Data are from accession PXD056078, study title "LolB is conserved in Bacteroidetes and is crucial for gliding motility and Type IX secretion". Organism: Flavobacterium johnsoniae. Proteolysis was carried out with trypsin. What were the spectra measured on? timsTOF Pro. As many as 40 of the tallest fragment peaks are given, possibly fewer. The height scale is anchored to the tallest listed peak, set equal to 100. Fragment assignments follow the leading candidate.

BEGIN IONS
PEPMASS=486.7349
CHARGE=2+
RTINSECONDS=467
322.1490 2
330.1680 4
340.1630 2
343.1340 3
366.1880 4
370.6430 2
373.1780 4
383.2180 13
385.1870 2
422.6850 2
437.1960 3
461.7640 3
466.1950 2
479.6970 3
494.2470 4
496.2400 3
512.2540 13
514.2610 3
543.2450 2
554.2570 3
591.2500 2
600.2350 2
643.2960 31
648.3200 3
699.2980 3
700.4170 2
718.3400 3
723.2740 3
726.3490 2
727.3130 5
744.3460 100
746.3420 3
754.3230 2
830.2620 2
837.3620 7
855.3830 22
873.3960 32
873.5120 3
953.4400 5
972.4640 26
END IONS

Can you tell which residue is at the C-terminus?
Arginine, R.

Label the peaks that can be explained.
y5^2 (322.1490); b3 (330.1680); y3-NH3 (366.1880); y3 (383.2180); y7^2 (437.1960); y4-H2O (494.2470); y4 (512.2540); y5 (643.2960); y6-H2O (726.3490); b6 (727.3130); y6 (744.3460); y7-H2O (855.3830); y7 (873.3960)

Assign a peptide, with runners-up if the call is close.
* VETMEHAR | high, 99%

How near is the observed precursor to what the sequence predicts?
The computed m/z is 486.7320; the error is therefore +5.9 ppm.

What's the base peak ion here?
m/z 744.3460 represents y6, namely the last 6 residues (TMEHAR), charge 1+.

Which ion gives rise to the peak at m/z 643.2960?
m/z 643.2960 represents y5, namely the last 5 residues (MEHAR), charge 1+.